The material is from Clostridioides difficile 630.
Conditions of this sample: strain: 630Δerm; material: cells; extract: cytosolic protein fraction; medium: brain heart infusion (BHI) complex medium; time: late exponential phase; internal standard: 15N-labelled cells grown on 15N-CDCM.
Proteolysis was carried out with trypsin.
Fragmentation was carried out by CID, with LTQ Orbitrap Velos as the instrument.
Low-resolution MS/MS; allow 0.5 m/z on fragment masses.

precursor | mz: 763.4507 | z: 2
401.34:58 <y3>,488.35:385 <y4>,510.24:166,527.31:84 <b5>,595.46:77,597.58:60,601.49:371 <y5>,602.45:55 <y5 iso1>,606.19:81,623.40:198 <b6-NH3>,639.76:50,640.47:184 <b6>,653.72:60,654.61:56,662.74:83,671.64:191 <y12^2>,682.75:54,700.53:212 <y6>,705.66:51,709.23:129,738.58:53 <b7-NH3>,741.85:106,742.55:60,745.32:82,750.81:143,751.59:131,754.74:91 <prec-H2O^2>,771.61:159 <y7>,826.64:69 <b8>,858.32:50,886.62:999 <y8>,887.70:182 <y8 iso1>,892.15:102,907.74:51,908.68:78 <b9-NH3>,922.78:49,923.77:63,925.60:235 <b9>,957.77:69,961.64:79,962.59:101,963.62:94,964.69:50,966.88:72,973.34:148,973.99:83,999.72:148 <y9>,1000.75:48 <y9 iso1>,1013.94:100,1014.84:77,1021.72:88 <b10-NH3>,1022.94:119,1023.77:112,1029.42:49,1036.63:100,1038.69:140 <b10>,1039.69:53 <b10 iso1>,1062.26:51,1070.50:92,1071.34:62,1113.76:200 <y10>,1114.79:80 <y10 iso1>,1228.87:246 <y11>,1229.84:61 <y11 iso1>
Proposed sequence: IALDNIDAVISLIR, confident, 99%
Modified residues: none | Molecular formula: C68H120N18O21 | Error: -0.5 ppm | Matched intensity: 60% | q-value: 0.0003 | Protein: DNA gyrase subunit A (gyrA, Q18C90) | Residues: 383-396 | Organism: Clostridioides difficile